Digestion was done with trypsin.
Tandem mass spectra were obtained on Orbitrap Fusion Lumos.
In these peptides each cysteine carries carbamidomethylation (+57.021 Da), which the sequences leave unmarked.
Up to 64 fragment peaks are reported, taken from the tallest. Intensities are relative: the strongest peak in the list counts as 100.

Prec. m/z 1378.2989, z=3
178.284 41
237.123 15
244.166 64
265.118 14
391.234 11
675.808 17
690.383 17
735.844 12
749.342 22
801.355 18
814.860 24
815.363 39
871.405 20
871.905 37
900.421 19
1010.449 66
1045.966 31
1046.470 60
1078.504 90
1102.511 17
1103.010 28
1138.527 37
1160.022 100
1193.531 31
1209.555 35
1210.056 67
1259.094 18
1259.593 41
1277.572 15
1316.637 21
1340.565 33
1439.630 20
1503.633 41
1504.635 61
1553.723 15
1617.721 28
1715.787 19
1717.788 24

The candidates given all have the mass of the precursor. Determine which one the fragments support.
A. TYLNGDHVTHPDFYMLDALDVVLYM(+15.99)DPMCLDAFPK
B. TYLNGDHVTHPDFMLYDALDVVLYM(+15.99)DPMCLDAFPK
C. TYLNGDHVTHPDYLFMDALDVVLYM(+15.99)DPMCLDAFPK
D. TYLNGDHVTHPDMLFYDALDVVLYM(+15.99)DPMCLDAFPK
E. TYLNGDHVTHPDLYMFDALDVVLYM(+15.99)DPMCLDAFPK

TYLNGDHVTHPDFMLYDALDVVLYM(+15.99)DPMCLDAFPK (B).

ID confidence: 99%
Annotated peaks:
  1160.02 b20++
  1078.50 y9
  1210.06 b21++ M+1
  1010.45 b17++
  244.17 y2
  1504.64 y12 M+1
  1046.47 b18++ M+1
  1259.59 b22++ M+1
  1503.63 y12
  815.36 b14++ M+1
  1138.53 b10
  871.91 b15++ M+1
  1209.56 b21++
  1340.57 y11
  1193.53 y10
  1045.97 b18++
  1103.01 b19++ M+1
  814.86 b14++
  749.34 b13++
  871.41 b15++
  1439.63 y12-CH4SO
  1715.79 y14
  900.42 b8
  801.36 b7
  1259.09 b22++
  675.81 b12++
  1102.51 b19++
  690.38 y6
  237.12 a2
  265.12 b2
  391.23 y3